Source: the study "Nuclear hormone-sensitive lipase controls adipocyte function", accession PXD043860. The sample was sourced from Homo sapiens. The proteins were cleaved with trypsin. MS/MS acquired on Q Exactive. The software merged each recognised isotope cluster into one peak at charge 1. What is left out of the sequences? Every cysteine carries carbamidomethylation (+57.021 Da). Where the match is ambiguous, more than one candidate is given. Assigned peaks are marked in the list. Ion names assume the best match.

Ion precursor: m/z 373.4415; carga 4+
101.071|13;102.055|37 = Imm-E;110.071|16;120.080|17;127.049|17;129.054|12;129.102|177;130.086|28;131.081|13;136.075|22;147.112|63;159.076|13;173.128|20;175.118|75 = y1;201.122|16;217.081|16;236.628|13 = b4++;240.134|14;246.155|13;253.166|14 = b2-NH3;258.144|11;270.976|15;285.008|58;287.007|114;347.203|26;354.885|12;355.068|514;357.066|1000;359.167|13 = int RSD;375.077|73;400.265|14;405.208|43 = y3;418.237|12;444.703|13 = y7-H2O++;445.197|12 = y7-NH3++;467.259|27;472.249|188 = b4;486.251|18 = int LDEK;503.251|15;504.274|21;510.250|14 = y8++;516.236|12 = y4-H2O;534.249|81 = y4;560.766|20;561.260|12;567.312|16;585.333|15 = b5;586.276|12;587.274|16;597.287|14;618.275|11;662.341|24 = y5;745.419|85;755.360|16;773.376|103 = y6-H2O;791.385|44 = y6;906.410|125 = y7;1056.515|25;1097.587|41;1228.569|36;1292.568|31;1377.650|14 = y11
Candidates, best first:
- LRSDLDEKETER [0.99]
Formula: C60H103N19O25
Precursor mass error: -0.2 ppm
Intensity explained: 24%
From protein: Cytospin-A (SPECC1L, Q69YQ0)
Residues: 672-683
Species: Homo sapiens
Residues whose order the peaks leave open: R2-D4, T10-E11